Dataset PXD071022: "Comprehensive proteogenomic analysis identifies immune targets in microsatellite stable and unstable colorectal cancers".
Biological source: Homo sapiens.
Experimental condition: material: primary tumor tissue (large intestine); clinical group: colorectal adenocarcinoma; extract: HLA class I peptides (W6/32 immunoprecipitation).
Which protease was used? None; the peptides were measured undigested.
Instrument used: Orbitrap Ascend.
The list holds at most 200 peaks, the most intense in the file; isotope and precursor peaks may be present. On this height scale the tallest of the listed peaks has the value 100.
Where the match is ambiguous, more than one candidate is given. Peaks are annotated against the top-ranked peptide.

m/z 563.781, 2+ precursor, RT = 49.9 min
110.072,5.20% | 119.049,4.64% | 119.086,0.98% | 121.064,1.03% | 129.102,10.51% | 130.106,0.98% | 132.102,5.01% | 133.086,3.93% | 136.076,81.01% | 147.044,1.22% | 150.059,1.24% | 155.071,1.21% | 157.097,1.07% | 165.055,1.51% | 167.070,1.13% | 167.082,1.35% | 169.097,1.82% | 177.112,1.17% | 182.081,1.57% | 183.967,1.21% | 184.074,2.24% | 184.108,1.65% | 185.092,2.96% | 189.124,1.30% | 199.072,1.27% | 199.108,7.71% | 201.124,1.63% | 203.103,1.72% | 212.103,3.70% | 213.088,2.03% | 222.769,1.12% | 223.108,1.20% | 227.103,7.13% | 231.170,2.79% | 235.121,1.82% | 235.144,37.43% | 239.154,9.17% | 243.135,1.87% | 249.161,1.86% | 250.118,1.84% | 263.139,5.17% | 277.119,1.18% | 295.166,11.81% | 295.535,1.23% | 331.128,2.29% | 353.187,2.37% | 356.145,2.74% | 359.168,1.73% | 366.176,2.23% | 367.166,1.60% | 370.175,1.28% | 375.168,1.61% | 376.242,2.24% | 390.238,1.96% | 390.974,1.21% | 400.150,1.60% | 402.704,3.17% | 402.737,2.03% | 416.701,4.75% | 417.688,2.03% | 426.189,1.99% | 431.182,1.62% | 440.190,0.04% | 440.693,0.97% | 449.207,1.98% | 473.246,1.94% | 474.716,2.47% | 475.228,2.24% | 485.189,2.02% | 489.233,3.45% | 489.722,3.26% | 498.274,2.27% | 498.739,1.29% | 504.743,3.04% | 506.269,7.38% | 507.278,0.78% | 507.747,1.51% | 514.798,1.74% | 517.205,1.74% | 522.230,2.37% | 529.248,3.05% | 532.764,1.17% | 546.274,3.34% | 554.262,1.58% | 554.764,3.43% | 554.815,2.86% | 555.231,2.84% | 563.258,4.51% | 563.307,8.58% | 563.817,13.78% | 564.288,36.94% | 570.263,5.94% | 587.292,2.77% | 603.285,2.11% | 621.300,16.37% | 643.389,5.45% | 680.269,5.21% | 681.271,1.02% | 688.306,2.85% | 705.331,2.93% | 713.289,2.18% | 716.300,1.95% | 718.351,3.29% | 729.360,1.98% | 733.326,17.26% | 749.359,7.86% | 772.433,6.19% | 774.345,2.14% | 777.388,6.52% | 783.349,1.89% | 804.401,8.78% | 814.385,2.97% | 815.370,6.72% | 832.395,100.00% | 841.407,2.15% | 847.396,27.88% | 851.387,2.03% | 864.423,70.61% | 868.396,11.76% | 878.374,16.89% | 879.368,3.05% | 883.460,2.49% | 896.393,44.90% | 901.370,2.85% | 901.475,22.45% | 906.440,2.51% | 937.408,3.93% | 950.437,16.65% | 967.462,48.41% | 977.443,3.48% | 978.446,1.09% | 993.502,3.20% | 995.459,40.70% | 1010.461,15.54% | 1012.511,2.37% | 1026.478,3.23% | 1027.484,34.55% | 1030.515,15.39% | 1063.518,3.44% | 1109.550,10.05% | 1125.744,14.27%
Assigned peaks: 832.40 b7, 136.08 Imm-Y, 864.42 y7, 967.46 a8, 995.46 b8, 235.14 a2, 1027.48 y8, 847.40 y7-NH3, 621.30 b5, 1010.46 y8-NH3, 295.17 y2, 804.40 a7, 506.27 b4, 815.37 b7-NH3, 777.39 y6, 263.14 b2, 132.10 y1, 416.70 b7 2+, 212.10 int. PN, 977.44 b8-H2O, 489.23 y4-NH3, 718.35 b6, 489.72 b8-NH3 2+, 814.39 b7-H2O, 185.09 int. DP-CO, 522.23 int. YSRD, 603.29 b5-H2O, 213.09 int. DP, 359.17 int. SRD, 184.11 int. PN-CO, 375.17 int. PNY, 978.45 b8-H2O 13C
Sequence: VYSRDPNYL
Chance of being right: 0.99
Elemental formula: C51H75N13O16; Bond coverage: 8 of 8; Taxon: Homo sapiens; Observed mass: 1125.547 Da